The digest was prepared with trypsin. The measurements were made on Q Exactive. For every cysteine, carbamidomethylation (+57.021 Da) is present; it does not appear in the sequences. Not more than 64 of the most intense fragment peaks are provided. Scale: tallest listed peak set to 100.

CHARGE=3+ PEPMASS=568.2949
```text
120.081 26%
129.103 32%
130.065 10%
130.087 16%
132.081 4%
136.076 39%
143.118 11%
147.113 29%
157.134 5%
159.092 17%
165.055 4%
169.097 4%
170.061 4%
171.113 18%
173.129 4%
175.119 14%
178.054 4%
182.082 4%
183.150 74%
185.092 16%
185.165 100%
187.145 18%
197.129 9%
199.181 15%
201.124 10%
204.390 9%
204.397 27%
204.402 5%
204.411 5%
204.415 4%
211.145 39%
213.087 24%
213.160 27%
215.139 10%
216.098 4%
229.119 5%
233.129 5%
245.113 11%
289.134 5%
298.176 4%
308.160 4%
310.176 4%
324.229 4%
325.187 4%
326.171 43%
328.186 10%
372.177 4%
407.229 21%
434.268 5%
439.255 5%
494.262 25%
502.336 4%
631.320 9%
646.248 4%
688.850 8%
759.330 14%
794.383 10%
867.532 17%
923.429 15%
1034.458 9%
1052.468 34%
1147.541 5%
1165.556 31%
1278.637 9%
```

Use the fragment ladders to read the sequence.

The precursor sits at m/z 568.2949 with charge 3+, so the neutral mass is 1701.863 Da.

For the y series, read from the C-terminus and start from water plus a proton (19.018):
y1 147.113: +128.095 = K
y2 310.176: +163.063 = Y
y3 407.229: +97.053 = P
y4 494.262: +87.033 = S
y5 631.320: +137.058 = H
y6 794.383: +163.063 = Y
y7 923.429: +129.046 = E
y8 1052.468: +129.039 = E
y9 1165.556: +113.088 = L/I
y10 1278.637: +113.081 = L/I
Step from the final y ion to the whole peptide (MH+): 424.23 = residues not identified by this step

b series, read from the N-terminus, starting from a proton (1.007):
b2 213.160: +212.153 = possibly L/I + V (order not shown)
b3 328.186: +115.026 = D

Joining the ladders at b 328.186 and y 1278.637: 97.05 = P

That gives {212.153}DPLLEEYHSPYK; these steps do not settle the rest. Any L could be I.

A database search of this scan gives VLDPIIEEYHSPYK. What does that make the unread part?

212.153 = VL (calculated 212.152)
Total: 1701.861 Da calculated, 1701.863 Da from the precursor.

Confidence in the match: near certain
Assignments: 129.103: y1-H2O, 130.087: y1-NH3, 136.076: Imm-Y, 147.113: y1, 183.150: internal-PI-CO, 185.092: internal-SP, 185.165: a2, 201.124: internal-LD-CO, 211.145: internal-PI, 213.087: internal-DP, 213.160: b2, 229.119: internal-LD, 310.176: y2, 324.229: internal-PII, 326.171: internal-LDP, 328.186: b3, 372.177: internal-IEE, 407.229: y3, 439.255: internal-LDPI, 494.262: y4, 631.320: y5, 794.383: y6, 923.429: y7, 1034.458: y8-H2O, 1052.468: y8, 1147.541: y9-H2O, 1165.556: y9, 1278.637: y10